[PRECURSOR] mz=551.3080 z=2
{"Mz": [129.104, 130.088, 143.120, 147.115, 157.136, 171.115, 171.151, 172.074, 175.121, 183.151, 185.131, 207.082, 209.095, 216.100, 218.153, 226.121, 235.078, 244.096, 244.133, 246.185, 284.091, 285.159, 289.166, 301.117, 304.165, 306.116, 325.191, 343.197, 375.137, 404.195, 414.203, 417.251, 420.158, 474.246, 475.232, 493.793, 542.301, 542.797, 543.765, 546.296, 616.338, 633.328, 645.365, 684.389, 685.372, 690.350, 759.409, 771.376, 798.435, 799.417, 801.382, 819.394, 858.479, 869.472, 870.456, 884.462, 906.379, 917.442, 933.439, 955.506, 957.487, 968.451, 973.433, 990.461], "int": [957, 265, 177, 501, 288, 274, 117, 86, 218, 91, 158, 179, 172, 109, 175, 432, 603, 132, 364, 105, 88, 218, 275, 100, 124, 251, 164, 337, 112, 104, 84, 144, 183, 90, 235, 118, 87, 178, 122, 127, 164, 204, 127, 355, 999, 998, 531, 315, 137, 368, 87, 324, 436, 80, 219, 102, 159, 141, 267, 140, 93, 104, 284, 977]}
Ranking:
#1 DKVNAEQAVK | firm
Elemental formula: C46H80N14O17; Calculated monoisotopic mass: 1100.5826 Da; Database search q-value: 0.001; Cleavage: one end was not made by the enzyme; Order taken from the database: A5-A8
Annotated peaks: 129.10 -> y1-H2O+, 130.09 -> y1-NH3+, 147.12 -> y1+, 226.12 -> b2-H2O+, 244.13 -> b2+, 246.19 -> y2+, 285.16 -> internal VNA, 325.19 -> b3-H2O+, 414.20 -> internal VNAE, 493.79 -> y9++, 542.30 -> precursor-H2O++, 542.80 -> precursor-NH3++, 645.37 -> y6+, 759.41 -> y7+, 858.48 -> y8+, 955.51 -> b9+

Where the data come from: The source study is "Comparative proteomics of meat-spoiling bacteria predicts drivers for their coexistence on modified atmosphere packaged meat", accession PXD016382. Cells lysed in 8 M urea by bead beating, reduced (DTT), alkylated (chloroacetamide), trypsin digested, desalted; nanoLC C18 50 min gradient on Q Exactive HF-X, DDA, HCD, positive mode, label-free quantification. Digest: trypsin. MS/MS on Q Exactive HF-X, fragmentation by HCD.